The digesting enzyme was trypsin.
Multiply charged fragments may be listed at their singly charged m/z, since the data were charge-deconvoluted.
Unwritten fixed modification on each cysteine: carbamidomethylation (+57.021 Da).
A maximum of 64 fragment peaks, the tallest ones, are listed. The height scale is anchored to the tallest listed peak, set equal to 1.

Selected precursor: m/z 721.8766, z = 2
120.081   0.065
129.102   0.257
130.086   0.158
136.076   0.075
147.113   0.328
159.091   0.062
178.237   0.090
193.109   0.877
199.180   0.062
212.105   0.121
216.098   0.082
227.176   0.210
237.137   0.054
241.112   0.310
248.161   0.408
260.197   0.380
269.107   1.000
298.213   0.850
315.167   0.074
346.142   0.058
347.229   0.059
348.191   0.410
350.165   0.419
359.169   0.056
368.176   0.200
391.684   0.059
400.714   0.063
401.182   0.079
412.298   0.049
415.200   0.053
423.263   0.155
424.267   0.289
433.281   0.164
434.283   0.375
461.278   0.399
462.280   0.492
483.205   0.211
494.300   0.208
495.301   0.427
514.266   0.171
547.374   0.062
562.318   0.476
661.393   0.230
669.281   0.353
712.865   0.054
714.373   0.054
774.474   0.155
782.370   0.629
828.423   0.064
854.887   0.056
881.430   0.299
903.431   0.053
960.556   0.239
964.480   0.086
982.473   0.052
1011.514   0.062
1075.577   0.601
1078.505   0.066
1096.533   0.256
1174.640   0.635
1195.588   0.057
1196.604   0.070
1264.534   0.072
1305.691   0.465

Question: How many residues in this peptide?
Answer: Its length is 12 residues.

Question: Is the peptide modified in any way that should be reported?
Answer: The answer is no.

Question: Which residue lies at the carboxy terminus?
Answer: That is lysine (K).

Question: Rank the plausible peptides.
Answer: HMVDWIVTNVTK
Chance of being right: 99%
Could also be: none

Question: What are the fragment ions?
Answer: y1-H2O at 129.102, y1-NH3 at 130.086, y1 at 147.113, immonium W at 159.091, internal TN at 216.098, a2 at 241.112, y2 at 248.161, b2 at 269.107, internal VTN at 315.167, internal MVD at 346.142, y3 at 347.229, b3-H2O at 350.165, b3 at 368.176, b6 2+ at 391.684, internal VDW at 401.182, internal DWI at 415.200, y4 at 461.278, b4 at 483.205, internal VDWI at 514.266, y5 at 562.318, y6 at 661.393, b5 at 669.281, prec-H2O 2+ at 712.865, y7 at 774.474, b6 at 782.370, b7 at 881.430, y8 at 960.556, b8-H2O at 964.480, b8 at 982.473, y9 at 1075.577, b9-H2O at 1078.505, b9 at 1096.533, y10 at 1174.640, b10 at 1195.588, y11 at 1305.691

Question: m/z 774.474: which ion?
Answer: You are looking at y7 at m/z 774.474, which corresponds to the last 7 residues (IVTNVTK), charge 1+.

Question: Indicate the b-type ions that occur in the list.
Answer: b2, b3, b4, b5, b6, b7, b8, b9 and b10.

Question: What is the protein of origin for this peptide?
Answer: ATP synthase subunit b (LOC113502221, A0A7E5WGH6, Trichoplusia ni), residues 207 to 218.